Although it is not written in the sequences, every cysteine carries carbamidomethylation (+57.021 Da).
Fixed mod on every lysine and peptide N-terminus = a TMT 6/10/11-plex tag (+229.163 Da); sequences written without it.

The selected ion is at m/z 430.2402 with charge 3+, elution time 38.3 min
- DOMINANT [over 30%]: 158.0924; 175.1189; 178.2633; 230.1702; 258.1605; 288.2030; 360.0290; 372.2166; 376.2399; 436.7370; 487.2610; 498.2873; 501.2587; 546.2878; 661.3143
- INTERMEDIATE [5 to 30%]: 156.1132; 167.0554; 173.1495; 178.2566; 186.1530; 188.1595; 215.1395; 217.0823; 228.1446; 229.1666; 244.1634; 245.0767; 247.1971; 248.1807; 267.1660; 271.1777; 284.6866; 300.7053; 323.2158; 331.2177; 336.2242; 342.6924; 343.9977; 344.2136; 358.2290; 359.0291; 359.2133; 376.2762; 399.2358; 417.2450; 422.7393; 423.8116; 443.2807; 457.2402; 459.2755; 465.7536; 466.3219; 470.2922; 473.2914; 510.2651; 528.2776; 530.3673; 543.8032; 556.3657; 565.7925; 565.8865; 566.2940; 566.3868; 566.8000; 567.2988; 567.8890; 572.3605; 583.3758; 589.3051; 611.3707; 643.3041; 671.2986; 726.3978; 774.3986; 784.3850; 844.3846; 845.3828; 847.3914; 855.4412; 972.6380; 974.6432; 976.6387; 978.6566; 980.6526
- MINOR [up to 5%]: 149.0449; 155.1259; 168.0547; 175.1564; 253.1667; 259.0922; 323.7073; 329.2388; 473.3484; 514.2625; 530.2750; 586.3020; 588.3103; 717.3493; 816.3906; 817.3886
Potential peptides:
* ERLDEELR (secure)
Mods: only the fixed ones
Elemental formula: C51[13C]4H94N15[15N]O19
Precursor mass error: +0.2 ppm
Intensity explained: 51%
Bonds covered: 7 of 7
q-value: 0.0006
Neutral mass: 1287.699 Da
Order not fixed by the main ion series: none
Fragment matches: 158.0924 is y1-NH3, 175.1189 is y1, 217.0823 is int DE-CO, 230.1702 is intact tag, 245.0767 is int DE, 258.1605 is b2++, 259.0922 is int EE, 271.1777 is y2-NH3, 288.2030 is y2, 331.2177 is a1, 359.2133 is b1, 372.2166 is b4++, 399.2358 is y3-H2O, 417.2450 is y3, 436.7370 is b5++, 457.2402 is y7-NH3++, 465.7536 is y7++, 498.2873 is b2-NH3, 501.2587 is b6++, 514.2625 is int RLDE, 528.2776 is y4-H2O, 546.2878 is y4, 611.3707 is b3-NH3, 643.3041 is y5-H2O, 661.3143 is y5, 726.3978 is b4-NH3, 774.3986 is y6, 855.4412 is b5-NH3

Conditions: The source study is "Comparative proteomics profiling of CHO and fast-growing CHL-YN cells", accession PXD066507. The sample analysed here came from Cricetulus griseus. Sample details: tmt channels: CHO-K1-IgG cells, CHL-YN-IgG cells, lung tissue (triplicates); fraction: 23. Protease for the digest: trypsin. Peptides were fragmented with HCD and the spectra were recorded on Orbitrap Fusion Lumos.